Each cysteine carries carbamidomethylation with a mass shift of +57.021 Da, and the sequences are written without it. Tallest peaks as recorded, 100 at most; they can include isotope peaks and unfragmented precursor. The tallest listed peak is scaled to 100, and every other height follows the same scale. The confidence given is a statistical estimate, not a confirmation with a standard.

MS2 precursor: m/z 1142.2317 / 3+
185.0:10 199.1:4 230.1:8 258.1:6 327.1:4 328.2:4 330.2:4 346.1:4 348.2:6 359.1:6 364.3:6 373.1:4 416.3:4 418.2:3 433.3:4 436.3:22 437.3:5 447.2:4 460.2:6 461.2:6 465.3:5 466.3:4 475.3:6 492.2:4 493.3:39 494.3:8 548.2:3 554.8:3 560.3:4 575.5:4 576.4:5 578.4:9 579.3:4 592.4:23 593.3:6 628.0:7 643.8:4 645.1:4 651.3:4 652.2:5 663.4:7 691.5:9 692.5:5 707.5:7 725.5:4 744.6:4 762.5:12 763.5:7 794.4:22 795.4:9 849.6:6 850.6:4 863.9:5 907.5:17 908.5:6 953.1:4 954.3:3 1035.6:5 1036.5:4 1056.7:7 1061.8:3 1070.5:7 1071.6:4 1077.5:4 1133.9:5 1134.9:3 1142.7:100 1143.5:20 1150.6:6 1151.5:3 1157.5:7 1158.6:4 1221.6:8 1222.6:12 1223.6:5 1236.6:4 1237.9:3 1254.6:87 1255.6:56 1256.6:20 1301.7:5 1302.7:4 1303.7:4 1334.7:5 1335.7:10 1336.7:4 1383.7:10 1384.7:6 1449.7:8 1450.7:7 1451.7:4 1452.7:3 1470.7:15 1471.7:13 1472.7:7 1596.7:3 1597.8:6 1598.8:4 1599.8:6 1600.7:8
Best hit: ILHTLLASGEDALDFTQESEPSYISDVGPPGR[Label:13C(6)15N(4)] - confident
Mass error: +0.7 ppm | Intensity explained: 56% | Protein's organism: Homo sapiens | Observed mass: 3423.673 Da
Marked peaks: 185.0 y1, 199.1 a2, 364.3 b3, 418.2 y4-H2O, 436.3 y4, 447.2 b4-H2O, 465.3 b4, 475.3 y5-H2O, 493.3 y5, 494.3 y5 13C, 560.3 b5-H2O, 578.4 b5, 592.4 y6, 593.3 y6 13C, 691.5 b6, 707.5 y7, 762.5 b7, 763.5 b7 13C, 794.4 y8, 795.4 y8 13C, 849.6 b8, 850.6 b8 13C, 907.5 y9, 908.5 y9 13C, 1035.6 b10, 1070.5 y10, 1071.6 y10 13C, 1150.6 b11, 1151.5 b11 13C, 1157.5 y11, 1158.6 y11 13C, 1221.6 b12, 1236.6 y12-H2O, 1254.6 y12, 1255.6 y12 13C, 1334.7 b13, 1383.7 y13, 1384.7 y13 13C, 1449.7 b14, 1450.7 b14 13C, 1470.7 y14, 1471.7 y14 13C, 1596.7 b15

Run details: The origin of the sample is Homo sapiens. Instrument: Orbitrap Fusion. The fragment scans are low resolution (about ±0.5 m/z).